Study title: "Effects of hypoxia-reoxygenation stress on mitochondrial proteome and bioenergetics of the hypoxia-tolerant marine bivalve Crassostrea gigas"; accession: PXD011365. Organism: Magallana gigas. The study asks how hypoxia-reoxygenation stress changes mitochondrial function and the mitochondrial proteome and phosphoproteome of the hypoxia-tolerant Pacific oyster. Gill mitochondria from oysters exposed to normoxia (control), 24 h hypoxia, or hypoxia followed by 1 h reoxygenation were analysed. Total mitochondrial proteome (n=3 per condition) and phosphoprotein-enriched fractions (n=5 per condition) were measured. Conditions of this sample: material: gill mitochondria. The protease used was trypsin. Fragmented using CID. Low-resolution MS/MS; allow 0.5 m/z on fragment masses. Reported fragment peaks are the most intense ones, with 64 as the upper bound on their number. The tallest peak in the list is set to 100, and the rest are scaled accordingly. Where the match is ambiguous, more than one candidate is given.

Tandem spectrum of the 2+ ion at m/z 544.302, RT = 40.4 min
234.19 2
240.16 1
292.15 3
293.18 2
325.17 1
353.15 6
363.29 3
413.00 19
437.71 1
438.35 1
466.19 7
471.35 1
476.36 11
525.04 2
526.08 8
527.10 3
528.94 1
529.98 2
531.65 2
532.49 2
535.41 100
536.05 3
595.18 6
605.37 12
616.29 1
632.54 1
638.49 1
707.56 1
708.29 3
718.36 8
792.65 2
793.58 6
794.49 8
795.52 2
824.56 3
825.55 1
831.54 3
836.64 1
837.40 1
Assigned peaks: 234.19 y2 | 353.15 b3-NH3 | 363.29 y3 | 476.36 y4 | 535.41 precursor-H2O²⁺ | 605.37 y5 | 718.36 y6 | 831.54 y7
Possible sequences: {"QQILELESK": "confident"}
Mods: none
Theoretical neutral mass: 1086.5921 Da
Explained intensity: 60%
Observed mass: 1086.589 Da
Stretches of unproven order: S8-K9